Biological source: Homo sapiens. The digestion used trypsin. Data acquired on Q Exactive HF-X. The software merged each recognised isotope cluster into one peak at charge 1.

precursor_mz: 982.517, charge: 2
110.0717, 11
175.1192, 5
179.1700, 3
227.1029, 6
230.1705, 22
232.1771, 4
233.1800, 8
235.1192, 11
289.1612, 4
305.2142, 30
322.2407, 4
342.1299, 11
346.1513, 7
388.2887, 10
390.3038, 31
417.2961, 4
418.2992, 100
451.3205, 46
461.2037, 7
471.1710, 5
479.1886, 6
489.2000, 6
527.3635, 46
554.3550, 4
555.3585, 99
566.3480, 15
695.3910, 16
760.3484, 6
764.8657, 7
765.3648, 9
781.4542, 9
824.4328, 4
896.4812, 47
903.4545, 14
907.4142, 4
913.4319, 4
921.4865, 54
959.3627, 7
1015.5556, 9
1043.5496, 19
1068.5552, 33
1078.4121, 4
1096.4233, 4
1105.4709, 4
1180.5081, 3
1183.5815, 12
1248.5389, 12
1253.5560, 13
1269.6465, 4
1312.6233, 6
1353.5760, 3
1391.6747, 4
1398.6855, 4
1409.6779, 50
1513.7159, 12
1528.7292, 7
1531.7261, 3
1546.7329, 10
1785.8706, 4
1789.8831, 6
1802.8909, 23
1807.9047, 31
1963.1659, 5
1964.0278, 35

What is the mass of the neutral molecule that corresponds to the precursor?
1963.019 Da, obtained as 2 × (m/z − 1.00728).

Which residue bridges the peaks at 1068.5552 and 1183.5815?
The step is 115.0263; aspartate (D) has residue mass 115.0269 and matches it.

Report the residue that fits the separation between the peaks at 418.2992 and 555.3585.
The difference is 137.0593, which corresponds to histidine (H), residue mass 137.0589.

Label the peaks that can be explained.
451.3205: y1+; 566.3480: y2+; 695.3910: y3+; 824.4328: y4+; 921.4865: y5+; 1068.5552: y6+; 1183.5815: y7+; 1312.6233: y8+; 1409.6779: y9+; 1546.7329: y10+; 418.2992: b1+; 555.3585: b2+; 781.4542: b4+; 896.4812: b5+; 1043.5496: b6+; 1269.6465: b8+; 1398.6855: b9+; 1513.7159: b10+; 1391.6747: y9-H2O+; 1528.7292: y10-H2O+; 764.8657: y10-H2O++; 765.3648: y10-NH3++; 390.3038: a1+; 527.3635: a2+; 1015.5556: a6+; 1964.0278: precursor+; 227.1029: internal-PE; 235.1192: internal-HP; 342.1299: internal-PED; 471.1710: internal-PEED; 479.1886: internal-HPED; 489.2000: internal-PEDF; 110.0717: immonium H; 305.2142: tag ion

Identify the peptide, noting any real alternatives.
[+304.2071]-LHPEDFPEEDK[+304.2071]
Certainty: 0.99

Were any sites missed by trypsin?
No site was missed.

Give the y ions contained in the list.
y1, y2, y3, y4, y5, y6, y7, y8, y9 and y10.

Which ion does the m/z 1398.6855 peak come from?
What appears at m/z 1398.6855 is b9+, namely the first 9 residues (LHPEDFPEE), charge 1+.